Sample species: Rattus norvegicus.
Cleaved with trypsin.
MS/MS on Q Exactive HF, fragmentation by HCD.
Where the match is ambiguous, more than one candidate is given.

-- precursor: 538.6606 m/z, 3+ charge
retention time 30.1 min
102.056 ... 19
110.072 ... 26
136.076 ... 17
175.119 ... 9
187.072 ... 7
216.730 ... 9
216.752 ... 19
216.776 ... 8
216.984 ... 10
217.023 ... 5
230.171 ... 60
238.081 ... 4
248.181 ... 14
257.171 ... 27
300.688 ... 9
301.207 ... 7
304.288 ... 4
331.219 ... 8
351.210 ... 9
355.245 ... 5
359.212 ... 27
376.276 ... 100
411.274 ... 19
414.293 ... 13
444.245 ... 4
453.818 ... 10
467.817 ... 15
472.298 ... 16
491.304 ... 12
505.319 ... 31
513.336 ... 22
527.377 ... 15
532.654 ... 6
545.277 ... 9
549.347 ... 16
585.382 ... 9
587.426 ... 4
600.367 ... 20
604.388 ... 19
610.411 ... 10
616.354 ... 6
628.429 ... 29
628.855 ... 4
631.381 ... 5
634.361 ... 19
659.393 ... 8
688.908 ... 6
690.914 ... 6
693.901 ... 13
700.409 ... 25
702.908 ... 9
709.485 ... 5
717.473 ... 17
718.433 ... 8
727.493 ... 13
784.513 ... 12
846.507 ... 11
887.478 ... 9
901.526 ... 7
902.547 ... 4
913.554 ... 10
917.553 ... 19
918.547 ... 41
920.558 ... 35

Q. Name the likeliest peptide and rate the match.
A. [TMT6plex]-AILTVGETSHK[TMT6plex] [99%]

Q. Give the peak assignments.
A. 102.056 imm(E), 110.072 imm(H), 230.171 tag ion, 257.171 y2++, 300.688 y3++, 301.207 b1, 351.210 y4++, 376.276 y1, 414.293 b2, 444.245 y6++, 513.336 y2, 527.377 b3, 532.654 precursor-H2O+++, 600.367 y3, 610.411 b4-H2O, 628.429 b4, 709.485 b5-H2O, 727.493 b5, 784.513 b6, 887.478 y6, 913.554 b7

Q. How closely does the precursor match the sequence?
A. That is an error of +2.8 ppm, since the calculated m/z is 538.6591.

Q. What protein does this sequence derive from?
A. Extended synaptotagmin-1 (Esyt1, Q9Z1X1), residues 812 to 822.

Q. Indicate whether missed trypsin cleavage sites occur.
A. Count: 0.

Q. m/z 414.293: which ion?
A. m/z 414.293 is assigned as b2, that is, the first 2 residues (AI), charge 1+.